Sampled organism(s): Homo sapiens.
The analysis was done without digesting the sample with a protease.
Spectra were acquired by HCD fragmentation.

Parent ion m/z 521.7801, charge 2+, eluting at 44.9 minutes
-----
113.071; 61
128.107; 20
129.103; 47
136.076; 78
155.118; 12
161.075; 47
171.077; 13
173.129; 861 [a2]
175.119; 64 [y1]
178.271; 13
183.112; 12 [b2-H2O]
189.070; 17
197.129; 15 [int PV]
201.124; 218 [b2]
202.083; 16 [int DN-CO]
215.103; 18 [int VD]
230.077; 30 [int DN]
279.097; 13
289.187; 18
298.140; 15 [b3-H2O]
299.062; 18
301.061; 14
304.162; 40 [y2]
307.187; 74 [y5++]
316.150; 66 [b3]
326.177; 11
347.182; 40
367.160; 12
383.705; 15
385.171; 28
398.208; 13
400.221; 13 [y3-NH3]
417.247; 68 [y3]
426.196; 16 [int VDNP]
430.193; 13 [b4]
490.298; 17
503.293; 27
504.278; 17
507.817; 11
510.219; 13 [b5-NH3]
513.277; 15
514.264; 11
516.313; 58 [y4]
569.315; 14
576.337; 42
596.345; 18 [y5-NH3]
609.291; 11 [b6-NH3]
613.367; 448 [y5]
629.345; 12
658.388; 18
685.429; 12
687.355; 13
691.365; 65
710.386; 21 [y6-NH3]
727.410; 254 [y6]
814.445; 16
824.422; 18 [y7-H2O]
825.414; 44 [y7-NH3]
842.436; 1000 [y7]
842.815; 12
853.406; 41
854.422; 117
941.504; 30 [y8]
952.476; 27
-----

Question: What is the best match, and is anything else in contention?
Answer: TVDNPVLER - high

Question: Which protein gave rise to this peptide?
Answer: RAS guanyl-releasing protein 2 (RASGRP2, Q7LDG7), residues 187 to 195.